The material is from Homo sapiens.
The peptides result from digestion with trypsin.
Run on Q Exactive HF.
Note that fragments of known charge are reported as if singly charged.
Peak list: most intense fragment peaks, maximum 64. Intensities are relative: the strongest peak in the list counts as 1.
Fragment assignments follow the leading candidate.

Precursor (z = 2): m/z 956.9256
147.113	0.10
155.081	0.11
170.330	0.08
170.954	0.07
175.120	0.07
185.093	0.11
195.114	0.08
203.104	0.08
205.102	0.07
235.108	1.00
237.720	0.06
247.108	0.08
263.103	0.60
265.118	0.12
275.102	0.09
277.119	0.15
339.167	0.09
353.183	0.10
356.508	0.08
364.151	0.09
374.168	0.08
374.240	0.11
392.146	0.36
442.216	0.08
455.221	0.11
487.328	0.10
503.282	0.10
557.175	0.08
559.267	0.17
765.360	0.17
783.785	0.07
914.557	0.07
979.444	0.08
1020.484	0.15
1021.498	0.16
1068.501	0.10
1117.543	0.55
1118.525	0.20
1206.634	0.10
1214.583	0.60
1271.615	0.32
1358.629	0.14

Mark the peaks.
y(1) +K 147.113, y(4) +NLE 503.282, y(6) +MM 765.360, y(9) +PSA 1020.484, y(10) +P 1117.543, y(10)²⁺ 559.267, y(11) +P 1214.583, y(12) +G 1271.615, y(13) +S 1358.629, b(2) +DF 263.103, b(3) +E 392.146, a(2) 235.108, a(3) 364.151, int GP 155.081, int PS 185.093, int PP 195.114, int FE 277.119, int SGPP 339.167, int PPSA 353.183

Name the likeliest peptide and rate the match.
DFEYSGPPPSAMMNLEK
Certainty: near certain

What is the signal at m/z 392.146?
For m/z 392.146, the assignment is b(3): the first 3 residues (DFE), charge 1+.